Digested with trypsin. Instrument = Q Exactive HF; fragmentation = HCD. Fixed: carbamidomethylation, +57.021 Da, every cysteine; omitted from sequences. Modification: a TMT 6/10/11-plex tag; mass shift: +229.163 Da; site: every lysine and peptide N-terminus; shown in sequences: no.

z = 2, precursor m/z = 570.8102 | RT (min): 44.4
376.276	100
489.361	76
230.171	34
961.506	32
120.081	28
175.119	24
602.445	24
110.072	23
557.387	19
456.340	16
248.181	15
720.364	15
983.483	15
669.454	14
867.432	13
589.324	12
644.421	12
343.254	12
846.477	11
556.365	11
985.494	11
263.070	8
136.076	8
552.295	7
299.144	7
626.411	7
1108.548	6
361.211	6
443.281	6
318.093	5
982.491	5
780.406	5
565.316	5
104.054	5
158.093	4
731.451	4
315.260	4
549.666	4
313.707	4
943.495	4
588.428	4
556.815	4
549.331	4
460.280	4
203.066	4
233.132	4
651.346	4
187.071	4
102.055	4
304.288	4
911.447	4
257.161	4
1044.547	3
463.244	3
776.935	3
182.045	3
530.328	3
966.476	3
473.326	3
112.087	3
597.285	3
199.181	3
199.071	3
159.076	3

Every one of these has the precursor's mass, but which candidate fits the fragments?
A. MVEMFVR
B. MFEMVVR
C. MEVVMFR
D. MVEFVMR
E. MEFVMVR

Answer: A (MVEMFVR). b and y ions matched to peaks: 8 for A, 4 for B, 5 for C, 6 for D and 4 for E.

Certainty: 99%
What each peak is:
* 102.055 = immonium E
* 104.054 = immonium M
* 112.087 = immonium R-NH3
* 120.081 = immonium F
* 158.093 = y1-NH3
* 175.119 = y1
* 230.171 = cleaved tag
* 257.161 = y2-NH3
* 361.211 = b1
* 460.280 = b2
* 552.295 = y4
* 589.324 = b3
* 720.364 = b4
* 780.406 = y6
* 867.432 = b5